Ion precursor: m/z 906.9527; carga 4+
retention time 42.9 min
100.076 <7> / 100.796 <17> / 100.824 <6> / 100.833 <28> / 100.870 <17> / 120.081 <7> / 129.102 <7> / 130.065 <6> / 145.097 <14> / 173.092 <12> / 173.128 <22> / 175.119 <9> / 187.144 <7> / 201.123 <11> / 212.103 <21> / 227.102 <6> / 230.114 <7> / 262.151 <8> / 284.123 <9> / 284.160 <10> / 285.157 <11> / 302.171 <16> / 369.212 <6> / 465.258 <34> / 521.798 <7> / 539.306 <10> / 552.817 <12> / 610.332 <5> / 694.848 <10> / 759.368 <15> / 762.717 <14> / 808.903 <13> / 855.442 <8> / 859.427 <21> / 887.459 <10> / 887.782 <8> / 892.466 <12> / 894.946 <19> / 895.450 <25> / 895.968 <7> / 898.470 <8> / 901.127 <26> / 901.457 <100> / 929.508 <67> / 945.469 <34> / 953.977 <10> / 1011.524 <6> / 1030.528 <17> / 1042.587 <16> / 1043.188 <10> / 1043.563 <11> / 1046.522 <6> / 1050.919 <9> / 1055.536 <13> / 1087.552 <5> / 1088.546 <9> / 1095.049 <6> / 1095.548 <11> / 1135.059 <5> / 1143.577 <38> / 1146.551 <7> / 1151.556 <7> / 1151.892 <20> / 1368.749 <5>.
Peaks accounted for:
120.081: F immonium
145.097: a2
173.092: b2
175.119: y1
212.103: b3-H2O
230.114: b3
465.258: y8++
521.798: y9++
539.306: y4
929.508: y8
953.977: y16++
1042.587: y9
1151.556: y30+++
1151.892: y30+++ 13C
Top candidate: ATGMTDEDLSRPFIAIC(+71.04)NSFNEVIPGHVHLNR
Posterior probability: 0.35

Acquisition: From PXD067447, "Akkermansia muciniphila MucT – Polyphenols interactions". This sample is of Akkermansia muciniphila ATCC BAA-835 origin. The sample: strain: MucT (ATCC BAA-835); material: cells; medium: basal medium; treatment: vehicle control; time: 12 h. Protein digestion was performed with trypsin. Instrument: Orbitrap Exploris 480 (fragmentation by HCD).